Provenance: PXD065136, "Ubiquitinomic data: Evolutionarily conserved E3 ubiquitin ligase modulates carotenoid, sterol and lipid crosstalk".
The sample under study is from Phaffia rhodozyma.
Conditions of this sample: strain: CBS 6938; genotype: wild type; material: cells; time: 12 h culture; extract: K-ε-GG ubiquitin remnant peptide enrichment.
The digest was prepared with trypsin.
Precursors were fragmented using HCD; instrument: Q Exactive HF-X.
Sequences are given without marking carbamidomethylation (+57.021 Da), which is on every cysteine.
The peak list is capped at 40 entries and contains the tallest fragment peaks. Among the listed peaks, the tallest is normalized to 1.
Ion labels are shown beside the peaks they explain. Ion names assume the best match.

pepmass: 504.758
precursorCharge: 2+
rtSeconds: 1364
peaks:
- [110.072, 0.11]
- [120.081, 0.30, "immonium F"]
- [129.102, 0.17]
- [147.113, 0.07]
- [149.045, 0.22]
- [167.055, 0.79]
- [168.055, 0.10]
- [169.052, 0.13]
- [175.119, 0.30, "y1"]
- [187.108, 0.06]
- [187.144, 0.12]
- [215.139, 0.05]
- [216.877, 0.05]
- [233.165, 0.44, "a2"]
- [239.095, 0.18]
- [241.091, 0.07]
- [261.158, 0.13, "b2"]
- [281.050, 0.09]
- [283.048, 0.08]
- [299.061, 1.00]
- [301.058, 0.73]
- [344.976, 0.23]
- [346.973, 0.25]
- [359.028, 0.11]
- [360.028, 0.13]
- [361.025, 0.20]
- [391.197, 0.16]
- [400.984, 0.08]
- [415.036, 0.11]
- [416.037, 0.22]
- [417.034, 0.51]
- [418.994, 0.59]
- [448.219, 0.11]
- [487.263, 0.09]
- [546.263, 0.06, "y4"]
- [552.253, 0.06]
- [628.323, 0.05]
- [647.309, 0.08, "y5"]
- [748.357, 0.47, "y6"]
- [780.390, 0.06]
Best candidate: FITTENQR
Chance of being right: 98%
Mods: none; Formula: C43H69N13O15; Explained intensity: 20%; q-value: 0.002; Observed mass: 1007.501 Da; Order taken from the database: F1-I2, E5-Q7